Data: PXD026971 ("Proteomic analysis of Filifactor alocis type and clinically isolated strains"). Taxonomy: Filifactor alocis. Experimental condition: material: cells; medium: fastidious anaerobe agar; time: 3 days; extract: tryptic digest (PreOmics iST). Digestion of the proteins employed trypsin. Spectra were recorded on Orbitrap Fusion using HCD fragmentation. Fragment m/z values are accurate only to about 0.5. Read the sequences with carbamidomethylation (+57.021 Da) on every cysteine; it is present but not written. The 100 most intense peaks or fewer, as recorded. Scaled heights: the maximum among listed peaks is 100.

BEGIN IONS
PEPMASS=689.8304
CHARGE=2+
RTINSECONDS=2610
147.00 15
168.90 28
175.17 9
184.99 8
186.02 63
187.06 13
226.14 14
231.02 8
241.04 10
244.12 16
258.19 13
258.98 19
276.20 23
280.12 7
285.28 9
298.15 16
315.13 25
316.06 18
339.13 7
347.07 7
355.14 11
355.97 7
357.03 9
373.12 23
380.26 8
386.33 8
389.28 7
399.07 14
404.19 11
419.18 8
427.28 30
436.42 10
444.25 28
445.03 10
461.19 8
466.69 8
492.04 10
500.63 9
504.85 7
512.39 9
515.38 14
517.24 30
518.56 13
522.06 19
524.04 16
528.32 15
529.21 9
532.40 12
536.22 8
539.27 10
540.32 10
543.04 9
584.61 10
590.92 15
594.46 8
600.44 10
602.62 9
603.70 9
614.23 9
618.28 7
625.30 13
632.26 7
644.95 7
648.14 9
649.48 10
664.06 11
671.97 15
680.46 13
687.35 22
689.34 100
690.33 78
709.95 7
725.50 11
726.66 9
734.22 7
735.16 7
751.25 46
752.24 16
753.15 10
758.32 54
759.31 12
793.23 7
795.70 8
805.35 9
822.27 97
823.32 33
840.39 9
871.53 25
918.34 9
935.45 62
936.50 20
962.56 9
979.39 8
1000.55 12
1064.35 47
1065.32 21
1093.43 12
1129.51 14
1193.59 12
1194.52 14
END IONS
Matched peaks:
m/z 822.27: y7
m/z 186.02: b2
m/z 935.45: y8
m/z 1064.35: y9
m/z 751.25: y6
m/z 823.32: y7 iso1
m/z 517.24: y4
m/z 168.90: b2-NH3
m/z 444.25: b4
m/z 315.13: b3
m/z 276.20: y2
m/z 1065.32: y9 iso1
m/z 936.50: y8 iso1
m/z 752.24: y6 iso1
m/z 298.15: b3-NH3
m/z 147.00: y1
m/z 1193.59: y10
m/z 404.19: y3
m/z 540.32: b5-NH3
m/z 539.27: b5-H2O
m/z 805.35: y7-NH3
m/z 386.33: y3-H2O
m/z 734.22: y6-NH3
Best candidate: ANEEIASM(ox)LQEK
Probability: 99%
Modified residues: oxidation on M8 | Formula: C56H95N15O23S | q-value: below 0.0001 | Taxon: Filifactor alocis | Observed mass: 1377.646 Da